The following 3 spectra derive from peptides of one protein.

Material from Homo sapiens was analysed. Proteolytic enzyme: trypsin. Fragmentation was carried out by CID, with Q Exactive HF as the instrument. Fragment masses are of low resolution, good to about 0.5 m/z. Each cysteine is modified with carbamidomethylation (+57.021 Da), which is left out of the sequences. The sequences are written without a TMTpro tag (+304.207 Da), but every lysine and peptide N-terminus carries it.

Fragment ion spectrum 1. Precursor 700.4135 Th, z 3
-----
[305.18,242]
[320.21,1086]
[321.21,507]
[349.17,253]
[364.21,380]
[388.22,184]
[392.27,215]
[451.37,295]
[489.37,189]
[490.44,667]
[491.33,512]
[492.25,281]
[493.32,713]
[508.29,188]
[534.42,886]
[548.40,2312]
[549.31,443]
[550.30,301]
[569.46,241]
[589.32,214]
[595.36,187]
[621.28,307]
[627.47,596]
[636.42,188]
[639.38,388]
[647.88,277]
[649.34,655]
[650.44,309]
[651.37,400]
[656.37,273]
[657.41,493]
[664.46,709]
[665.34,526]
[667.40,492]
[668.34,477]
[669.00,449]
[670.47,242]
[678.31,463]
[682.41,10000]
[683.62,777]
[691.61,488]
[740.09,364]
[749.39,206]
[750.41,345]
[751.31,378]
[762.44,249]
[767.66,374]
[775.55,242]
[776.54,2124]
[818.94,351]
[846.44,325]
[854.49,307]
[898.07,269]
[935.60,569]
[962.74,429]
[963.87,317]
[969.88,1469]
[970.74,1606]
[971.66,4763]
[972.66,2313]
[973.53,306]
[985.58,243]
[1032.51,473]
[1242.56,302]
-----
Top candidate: SASAGPAGESKPK
Conf.: 99%
Fragment matches: a1 at 364.21, b1 at 392.27, y1 at 451.37, y4^2 at 534.42, y2 at 548.40, y2+i at 549.31, b4 at 621.28, y6^2 at 627.47, b5 at 678.31, y9^2 at 740.09, b11^2 at 776.54, y11^2 at 818.94, b7 at 846.44, y12^2 at 854.49, b9 at 1032.51

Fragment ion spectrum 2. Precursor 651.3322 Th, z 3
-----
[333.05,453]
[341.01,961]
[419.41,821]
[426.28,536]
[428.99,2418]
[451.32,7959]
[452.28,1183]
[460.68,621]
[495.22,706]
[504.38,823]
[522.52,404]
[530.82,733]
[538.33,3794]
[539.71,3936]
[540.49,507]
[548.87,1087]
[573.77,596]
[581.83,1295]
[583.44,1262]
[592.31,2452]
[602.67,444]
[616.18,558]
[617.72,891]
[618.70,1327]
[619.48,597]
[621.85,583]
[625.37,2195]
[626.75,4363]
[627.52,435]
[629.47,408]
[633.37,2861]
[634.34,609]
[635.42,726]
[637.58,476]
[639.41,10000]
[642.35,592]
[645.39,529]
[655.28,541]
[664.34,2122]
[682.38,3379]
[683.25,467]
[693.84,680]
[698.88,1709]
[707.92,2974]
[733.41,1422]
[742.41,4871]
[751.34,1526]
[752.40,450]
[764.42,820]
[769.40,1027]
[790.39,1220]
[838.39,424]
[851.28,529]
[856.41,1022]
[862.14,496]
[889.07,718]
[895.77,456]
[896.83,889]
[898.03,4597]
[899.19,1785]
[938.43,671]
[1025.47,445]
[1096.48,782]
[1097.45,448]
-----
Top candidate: NSGSNSSSASSGSSK
Conf.: 99%
Fragment matches: y6^2 at 428.99, y1 at 451.32, y1+i at 452.28, b7-H2O^2 at 460.68, b8-H2O^2 at 504.38, y2 at 538.33, b9-H2O^2 at 539.71, b9^2 at 548.87, b10-H2O^2 at 583.44, b10^2 at 592.31, y3 at 625.37, b11-H2O^2 at 626.75, b4-NH3 at 633.37, b4-NH3+i at 634.34, b12-H2O^2 at 655.28, b12^2 or y4-H2O at 664.34, y4 at 682.38, y4+i at 683.25, b13-H2O^2 at 698.88, b13^2 at 707.92, b14-H2O^2 at 742.41, b14^2 or y5-H2O at 751.34, b5 at 764.42, y5 at 769.40, y6-H2O at 838.39, b6 at 851.28, y6 at 856.41, b7 at 938.43, b8 at 1025.47, b9 at 1096.48, b9+i at 1097.45

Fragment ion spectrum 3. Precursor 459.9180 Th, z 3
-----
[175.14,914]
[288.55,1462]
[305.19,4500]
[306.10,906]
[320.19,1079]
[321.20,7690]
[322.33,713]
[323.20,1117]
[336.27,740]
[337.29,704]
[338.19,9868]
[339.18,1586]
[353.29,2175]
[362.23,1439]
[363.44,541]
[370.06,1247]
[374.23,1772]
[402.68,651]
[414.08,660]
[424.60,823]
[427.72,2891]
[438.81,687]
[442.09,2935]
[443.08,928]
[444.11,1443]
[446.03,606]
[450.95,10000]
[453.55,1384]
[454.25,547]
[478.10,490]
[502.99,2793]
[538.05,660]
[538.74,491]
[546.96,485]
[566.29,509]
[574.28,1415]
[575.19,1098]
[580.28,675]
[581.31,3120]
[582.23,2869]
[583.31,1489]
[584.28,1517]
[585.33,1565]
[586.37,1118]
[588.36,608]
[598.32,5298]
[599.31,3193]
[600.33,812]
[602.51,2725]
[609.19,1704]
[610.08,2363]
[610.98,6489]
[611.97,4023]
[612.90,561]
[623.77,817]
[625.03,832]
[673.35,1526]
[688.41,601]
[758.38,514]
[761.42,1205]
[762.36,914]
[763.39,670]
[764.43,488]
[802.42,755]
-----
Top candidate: RDEVAEAQR
Conf.: 99%
Fragment matches: y1 at 175.14, b3^2 at 353.29, y3 at 374.23, b4^2 at 402.68, b6^2 at 502.99, y5 at 574.28, b8^2 at 602.51, y6 at 673.35, b3-NH3 at 688.41, y7 at 802.42

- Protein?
  E3 ubiquitin-protein ligase RNF10 (RNF10, Q8N5U6).

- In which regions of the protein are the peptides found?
  NSGSNSSSASSGSSK (18-32), SASAGPAGESKPK (39-51), RDEVAEAQR (116-124).

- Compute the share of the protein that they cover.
  The sequence coverage is 37 of 811 residues, equal to 5%.